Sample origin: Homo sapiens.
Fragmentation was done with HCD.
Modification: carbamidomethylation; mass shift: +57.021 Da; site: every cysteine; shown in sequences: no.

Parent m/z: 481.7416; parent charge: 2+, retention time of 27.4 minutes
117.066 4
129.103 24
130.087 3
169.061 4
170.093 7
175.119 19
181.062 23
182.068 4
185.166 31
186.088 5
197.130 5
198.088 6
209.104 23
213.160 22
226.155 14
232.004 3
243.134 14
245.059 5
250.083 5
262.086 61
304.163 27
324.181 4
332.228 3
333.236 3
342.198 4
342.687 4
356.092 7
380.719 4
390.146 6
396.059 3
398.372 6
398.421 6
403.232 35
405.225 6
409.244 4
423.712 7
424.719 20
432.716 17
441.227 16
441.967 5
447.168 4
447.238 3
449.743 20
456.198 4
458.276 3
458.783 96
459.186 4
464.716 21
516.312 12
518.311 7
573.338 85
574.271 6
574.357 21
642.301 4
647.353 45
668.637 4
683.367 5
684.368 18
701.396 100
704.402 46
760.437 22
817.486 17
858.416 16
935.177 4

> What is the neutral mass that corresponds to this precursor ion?
961.469 Da, calculated as (m/z − 1.00728) × 2.

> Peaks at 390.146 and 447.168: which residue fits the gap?
Subtraction gives 57.022, which matches the residue mass of glycine (G) (57.021).

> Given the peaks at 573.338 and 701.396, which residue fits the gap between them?
Between the peaks lies a gap of 128.058, matching glutamine (Q), for which the residue mass is 128.059.

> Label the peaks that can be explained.
175.119 -> y1, 304.163 -> y2, 403.232 -> y3, 516.312 -> y4, 573.338 -> y5, 701.396 -> y6, 424.719 -> y7++, 262.086 -> b2, 390.146 -> b3, 447.168 -> b4, 684.368 -> y6-NH3, 342.198 -> y6-H2O++, 342.687 -> y6-NH3++, 198.088 -> b2-CH4SO, 245.059 -> b2-NH3, 449.743 -> precursor-CH4SO++

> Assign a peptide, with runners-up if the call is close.
NM(+15.99)QGLVER
Match probability: 99%

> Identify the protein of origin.
Adenylyl cyclase-associated protein 2 (CAP2, P40123), residues 3 to 10.

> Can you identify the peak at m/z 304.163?
m/z 304.163 = y2; the last 2 residues (ER), charge 1+.

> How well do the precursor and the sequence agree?
The theoretical m/z is 481.7398, which gives an error of +3.7 ppm.

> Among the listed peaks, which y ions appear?
y1, y2, y3, y4, y5, y6 and y7.